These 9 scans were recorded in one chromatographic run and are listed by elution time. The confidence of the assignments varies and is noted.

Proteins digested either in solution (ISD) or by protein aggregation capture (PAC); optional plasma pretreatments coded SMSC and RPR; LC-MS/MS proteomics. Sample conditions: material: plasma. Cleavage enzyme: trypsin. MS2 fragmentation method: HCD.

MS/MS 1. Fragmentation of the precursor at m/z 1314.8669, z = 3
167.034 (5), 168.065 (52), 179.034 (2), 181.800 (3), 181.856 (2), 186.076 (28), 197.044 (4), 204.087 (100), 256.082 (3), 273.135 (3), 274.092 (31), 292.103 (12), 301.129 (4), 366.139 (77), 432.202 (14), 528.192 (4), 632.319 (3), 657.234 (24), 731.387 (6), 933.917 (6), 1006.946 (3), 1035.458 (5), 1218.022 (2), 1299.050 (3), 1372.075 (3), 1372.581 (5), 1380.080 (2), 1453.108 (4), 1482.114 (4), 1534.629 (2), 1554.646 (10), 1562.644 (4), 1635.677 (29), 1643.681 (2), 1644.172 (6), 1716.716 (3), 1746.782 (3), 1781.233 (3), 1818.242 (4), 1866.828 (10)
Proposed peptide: HYTNSSQDVTVPC[+57.0215]R, glycosylated (about 2279 Da of glycan, composition uncertain)
Match probability: 0.90
Fragment matches:
  204.087 oxonium HexNAc
  366.139 oxonium HexHexNAc
  168.065 oxonium HexNAc-2H2O
  274.092 oxonium NeuAc-H2O
  186.076 oxonium HexNAc-H2O
  657.234 oxonium HexHexNAcNeuAc
  432.202 y3
  292.103 oxonium NeuAc
  1866.828 Y1
  933.917 Y1^2
  731.387 y6
  1035.458 Y2^2
  301.129 b2
  528.192 oxonium Hex2HexNAc
  273.135 a2
  632.319 y5

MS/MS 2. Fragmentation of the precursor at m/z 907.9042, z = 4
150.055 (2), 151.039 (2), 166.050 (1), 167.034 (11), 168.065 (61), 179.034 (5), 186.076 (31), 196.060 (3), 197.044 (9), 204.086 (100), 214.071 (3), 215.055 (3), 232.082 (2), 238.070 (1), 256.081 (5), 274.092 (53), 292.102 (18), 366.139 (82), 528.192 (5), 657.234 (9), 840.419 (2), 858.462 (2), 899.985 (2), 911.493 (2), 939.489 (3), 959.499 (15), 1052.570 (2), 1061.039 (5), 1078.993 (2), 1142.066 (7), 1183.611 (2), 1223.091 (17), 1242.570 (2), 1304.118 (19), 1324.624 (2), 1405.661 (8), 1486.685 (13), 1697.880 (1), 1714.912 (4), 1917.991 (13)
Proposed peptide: LGTSLSSGHVLMN[+1913.6770]GTLK
Match probability: 0.90
Molecular formula: C146H246N26O77S; Monoisotopic mass: 3627.5854 Da; Explained intensity: 85%; Bond coverage: 4 of 16; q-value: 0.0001
Fragment matches:
  204.086 oxonium HexNAc
  366.139 oxonium HexHexNAc
  168.065 oxonium HexNAc-2H2O
  274.092 oxonium NeuAc-H2O
  186.076 oxonium HexNAc-H2O
  1304.118 Y5^2
  292.102 oxonium NeuAc
  1223.091 Y4^2
  959.499 Y1^2
  1917.991 Y1
  657.234 oxonium HexHexNAcNeuAc
  1142.066 Y3^2
  1061.039 Y2^2
  528.192 oxonium Hex2HexNAc
  1714.912 Y0
  939.489 b10
  840.419 b9
  858.462 y8-NH3
  1052.570 b11
  1183.611 b12
  911.493 a10

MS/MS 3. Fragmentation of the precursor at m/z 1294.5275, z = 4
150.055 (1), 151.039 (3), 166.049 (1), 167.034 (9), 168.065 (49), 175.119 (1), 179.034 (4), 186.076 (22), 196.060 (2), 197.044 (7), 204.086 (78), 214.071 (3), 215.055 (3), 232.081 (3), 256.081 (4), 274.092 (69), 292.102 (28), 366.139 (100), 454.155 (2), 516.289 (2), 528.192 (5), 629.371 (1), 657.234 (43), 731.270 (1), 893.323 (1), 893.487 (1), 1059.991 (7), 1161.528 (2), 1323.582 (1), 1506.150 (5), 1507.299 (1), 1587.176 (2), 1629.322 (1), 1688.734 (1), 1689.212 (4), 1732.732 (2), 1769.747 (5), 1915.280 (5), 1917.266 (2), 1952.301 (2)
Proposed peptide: QDQC[+57.0215]IYNTTYLNVQR plus an N-glycan near 3259 Da; its composition is open
Match probability: 0.90
Fragment matches:
  366.139 oxonium HexHexNAc
  204.086 oxonium HexNAc
  274.092 oxonium NeuAc-H2O
  168.065 oxonium HexNAc-2H2O
  657.234 oxonium HexHexNAcNeuAc
  292.102 oxonium NeuAc
  186.076 oxonium HexNAc-H2O
  1059.991 Y1^2
  528.192 oxonium Hex2HexNAc
  516.289 y4
  1161.528 Y2^2
  1323.582 Y4^2
  629.371 y5
  175.119 y1
  893.487 y7

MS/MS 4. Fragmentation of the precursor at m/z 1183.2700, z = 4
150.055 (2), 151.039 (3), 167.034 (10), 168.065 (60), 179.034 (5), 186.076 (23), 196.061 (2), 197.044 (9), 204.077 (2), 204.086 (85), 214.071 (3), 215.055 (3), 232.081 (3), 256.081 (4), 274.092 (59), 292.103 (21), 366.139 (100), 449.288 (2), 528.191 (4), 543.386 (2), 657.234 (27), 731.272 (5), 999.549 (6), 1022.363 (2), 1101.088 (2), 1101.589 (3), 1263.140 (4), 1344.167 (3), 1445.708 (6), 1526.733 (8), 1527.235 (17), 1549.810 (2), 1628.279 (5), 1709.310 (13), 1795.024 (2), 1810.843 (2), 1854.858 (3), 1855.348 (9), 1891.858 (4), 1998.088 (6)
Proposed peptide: none found

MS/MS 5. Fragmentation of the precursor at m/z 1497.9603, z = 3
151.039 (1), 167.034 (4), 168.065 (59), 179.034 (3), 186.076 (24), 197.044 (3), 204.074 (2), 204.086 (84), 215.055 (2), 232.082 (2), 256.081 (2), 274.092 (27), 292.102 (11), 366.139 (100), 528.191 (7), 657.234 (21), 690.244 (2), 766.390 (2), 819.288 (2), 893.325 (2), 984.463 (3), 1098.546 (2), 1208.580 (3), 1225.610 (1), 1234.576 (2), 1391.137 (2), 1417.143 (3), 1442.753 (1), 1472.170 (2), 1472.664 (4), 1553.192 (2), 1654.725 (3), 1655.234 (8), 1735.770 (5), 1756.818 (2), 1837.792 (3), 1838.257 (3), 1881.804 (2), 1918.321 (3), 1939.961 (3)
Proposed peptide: TLN[+2278.8092]QSSDELQLSMGNAMFVK
Match probability: 0.90
Molecular formula: C180H295N31O96S2; Monoisotopic mass: 4490.8596 Da; Explained intensity: 85%; Bond coverage: 4 of 19; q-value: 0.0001
Fragment matches:
  366.139 oxonium HexHexNAc
  204.086 oxonium HexNAc
  168.065 oxonium HexNAc-2H2O
  274.092 oxonium NeuAc-H2O
  186.076 oxonium HexNAc-H2O
  657.234 oxonium HexHexNAcNeuAc
  292.102 oxonium NeuAc
  528.191 oxonium Hex2HexNAc
  1472.664 Y4^2 iso1
  1208.580 y11-NH3
  984.463 y9
  766.390 y7
  1472.170 Y4^2
  1553.192 Y5^2
  1391.137 Y3^2
  1756.818 y16
  1225.610 y11

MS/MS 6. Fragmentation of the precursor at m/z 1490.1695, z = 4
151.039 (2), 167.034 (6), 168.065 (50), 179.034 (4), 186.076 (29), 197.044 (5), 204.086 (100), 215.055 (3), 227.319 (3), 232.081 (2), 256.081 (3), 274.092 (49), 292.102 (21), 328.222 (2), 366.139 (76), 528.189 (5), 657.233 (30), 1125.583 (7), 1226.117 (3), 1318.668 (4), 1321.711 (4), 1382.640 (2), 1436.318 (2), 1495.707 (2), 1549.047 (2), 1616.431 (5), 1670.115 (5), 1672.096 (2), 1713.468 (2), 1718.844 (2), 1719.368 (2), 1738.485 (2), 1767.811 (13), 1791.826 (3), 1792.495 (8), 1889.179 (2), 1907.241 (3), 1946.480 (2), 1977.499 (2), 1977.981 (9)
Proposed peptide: unassigned

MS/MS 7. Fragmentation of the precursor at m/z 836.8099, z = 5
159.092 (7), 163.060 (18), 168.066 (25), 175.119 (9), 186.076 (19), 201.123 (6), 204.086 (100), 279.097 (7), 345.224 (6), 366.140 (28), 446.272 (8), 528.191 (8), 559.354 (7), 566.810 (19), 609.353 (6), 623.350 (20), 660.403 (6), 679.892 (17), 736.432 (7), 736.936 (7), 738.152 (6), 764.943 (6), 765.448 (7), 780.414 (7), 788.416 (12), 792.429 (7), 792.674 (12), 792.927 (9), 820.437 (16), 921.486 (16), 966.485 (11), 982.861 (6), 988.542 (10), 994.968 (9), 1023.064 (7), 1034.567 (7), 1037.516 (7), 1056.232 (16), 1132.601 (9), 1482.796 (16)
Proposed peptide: LSLHRPALEDLLLGSEANLTC[+57.0215]TLTGLR, glycosylated (about 1216 Da of glycan, composition uncertain)
Match probability: 0.90
Fragment matches:
  204.086 oxonium HexNAc
  366.140 oxonium HexHexNAc
  168.066 oxonium HexNAc-2H2O
  623.350 b11^2
  566.810 b10^2
  186.076 oxonium HexNAc-H2O
  679.892 b12^2
  1056.232 Y1^3
  921.486 y8
  820.437 y7
  792.674 Y1^4 iso1
  988.542 Y0^3
  792.927 Y1^4 iso2
  175.119 y1
  1132.601 b10
  528.191 oxonium Hex2HexNAc
  446.272 y4
  736.936 b13^2 iso1
  765.448 b14^2 iso1
  559.354 y5
  1034.567 y9
  736.432 b13^2
  792.429 Y1^4
  660.403 y6
  201.123 b2
  345.224 y3
  764.943 b14^2

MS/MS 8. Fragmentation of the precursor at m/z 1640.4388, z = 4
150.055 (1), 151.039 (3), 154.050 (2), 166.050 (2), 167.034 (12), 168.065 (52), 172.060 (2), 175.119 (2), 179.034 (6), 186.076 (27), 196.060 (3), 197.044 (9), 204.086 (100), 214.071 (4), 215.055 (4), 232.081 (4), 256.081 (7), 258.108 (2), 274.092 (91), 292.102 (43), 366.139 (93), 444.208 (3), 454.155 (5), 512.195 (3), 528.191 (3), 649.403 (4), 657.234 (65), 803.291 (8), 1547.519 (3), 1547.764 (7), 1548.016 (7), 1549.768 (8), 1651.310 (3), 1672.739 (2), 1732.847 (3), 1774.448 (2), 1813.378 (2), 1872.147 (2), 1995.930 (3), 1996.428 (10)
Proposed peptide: unidentified

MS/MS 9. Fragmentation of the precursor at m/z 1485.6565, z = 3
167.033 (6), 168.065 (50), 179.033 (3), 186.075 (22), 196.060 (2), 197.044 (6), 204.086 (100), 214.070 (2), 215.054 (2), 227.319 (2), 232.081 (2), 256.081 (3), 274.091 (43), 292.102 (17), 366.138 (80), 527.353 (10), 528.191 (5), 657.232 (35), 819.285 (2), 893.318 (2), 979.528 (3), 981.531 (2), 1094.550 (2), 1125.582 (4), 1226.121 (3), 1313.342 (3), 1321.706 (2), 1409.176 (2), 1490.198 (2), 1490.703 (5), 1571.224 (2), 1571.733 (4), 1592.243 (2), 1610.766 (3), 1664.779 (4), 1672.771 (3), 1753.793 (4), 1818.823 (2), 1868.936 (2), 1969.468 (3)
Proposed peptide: no confident match